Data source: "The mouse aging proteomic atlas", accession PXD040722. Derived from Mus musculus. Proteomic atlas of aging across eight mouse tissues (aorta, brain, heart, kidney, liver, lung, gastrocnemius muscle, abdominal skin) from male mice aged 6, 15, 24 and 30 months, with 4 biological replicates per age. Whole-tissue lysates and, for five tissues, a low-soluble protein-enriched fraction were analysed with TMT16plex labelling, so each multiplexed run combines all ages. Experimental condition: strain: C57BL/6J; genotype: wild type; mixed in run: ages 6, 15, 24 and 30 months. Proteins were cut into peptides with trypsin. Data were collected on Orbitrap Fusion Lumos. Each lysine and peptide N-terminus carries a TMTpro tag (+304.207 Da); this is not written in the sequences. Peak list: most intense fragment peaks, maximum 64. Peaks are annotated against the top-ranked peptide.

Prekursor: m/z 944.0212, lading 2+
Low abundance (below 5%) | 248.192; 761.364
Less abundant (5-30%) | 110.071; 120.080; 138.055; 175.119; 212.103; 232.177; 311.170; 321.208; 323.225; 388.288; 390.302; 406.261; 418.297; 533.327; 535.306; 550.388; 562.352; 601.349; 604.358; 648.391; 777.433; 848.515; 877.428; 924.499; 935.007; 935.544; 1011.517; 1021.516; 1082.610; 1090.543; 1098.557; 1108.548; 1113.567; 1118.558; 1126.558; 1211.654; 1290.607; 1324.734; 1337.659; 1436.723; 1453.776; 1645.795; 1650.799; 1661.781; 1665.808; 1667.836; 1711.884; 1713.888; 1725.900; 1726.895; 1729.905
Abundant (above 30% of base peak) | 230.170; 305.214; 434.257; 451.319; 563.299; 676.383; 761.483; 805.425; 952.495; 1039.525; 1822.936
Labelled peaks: 451.319 = y1+, 550.388 = y2+, 761.483 = y4+, 848.515 = y5+, 935.544 = y6+, 1082.610 = y7+, 1211.654 = y8+, 1324.734 = y9+, 1453.776 = y10+, 434.257 = b1+, 563.299 = b2+, 676.383 = b3+, 805.425 = b4+, 952.495 = b5+, 1039.525 = b6+, 1126.558 = b7+, 1337.659 = b9+, 1436.723 = b10+, 1021.516 = b6-H2O+, 1108.548 = b7-H2O+, 406.261 = a1+, 535.306 = a2+, 648.391 = a3+, 777.433 = a4+, 924.499 = a5+, 1098.557 = a7+, 935.007 = precursor-H2O++, 212.103 = int(PN), 311.170 = int(PNV), 120.080 = immonium F, 305.214 = intact tag
Best match: EELEFSSPNVK 0.99
Precursor mass error: -0.2 ppm
Share of listed intensity explained: 68%
Cleavages seen: 9 of 10
Species: Mus musculus
Observed mass: 1886.028 Da